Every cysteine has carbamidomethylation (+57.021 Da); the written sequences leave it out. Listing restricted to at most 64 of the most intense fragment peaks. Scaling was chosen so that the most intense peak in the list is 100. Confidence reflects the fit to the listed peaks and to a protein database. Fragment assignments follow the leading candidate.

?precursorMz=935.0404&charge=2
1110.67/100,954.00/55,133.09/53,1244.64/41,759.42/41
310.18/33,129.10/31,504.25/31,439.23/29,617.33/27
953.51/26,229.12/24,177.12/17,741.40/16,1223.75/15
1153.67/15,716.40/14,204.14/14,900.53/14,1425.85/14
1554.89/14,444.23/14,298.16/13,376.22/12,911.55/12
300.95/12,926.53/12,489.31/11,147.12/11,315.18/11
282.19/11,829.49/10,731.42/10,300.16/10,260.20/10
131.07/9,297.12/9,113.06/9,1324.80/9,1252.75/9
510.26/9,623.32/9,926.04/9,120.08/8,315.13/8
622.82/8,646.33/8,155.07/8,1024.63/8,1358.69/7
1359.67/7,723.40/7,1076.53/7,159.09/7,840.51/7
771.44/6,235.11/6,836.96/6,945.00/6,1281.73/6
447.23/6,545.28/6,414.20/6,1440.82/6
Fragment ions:
129.10	y1-H2O
147.12	y1
159.09	imm(W)
204.14	y2
282.19	PIA internal
298.16	b2-NH3
315.18	b2
444.23	b3
447.23	y4
504.25	y5
545.28	b4
617.33	y6
646.33	b5
716.40	y7
731.42	a6
741.40	b6-H2O
759.42	b6
829.49	y8
900.53	y9
926.04	p-H2O 2+
926.53	p-NH3 2+
1110.67	y11
1153.67	b10
1223.75	y12
1252.75	b11
1324.80	y13
1425.85	y14
1554.89	y15
Peptide matches:
- KWETTLPIALVIGNEGK	99%
Modifications: none; Calculated monoisotopic mass: 1868.0407 Da; Intensity explained: 49%; Backbone bonds with an ion: 13 of 16; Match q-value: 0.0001; Measured neutral mass: 1868.066 Da

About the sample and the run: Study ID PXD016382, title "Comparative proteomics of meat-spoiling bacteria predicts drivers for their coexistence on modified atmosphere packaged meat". Conditions of this sample: material: bacterial cells; medium: meat simulation medium; time: exponential growth phase. The proteins were cleaved with trypsin. Instrument and fragmentation method: Q Exactive HF-X, HCD.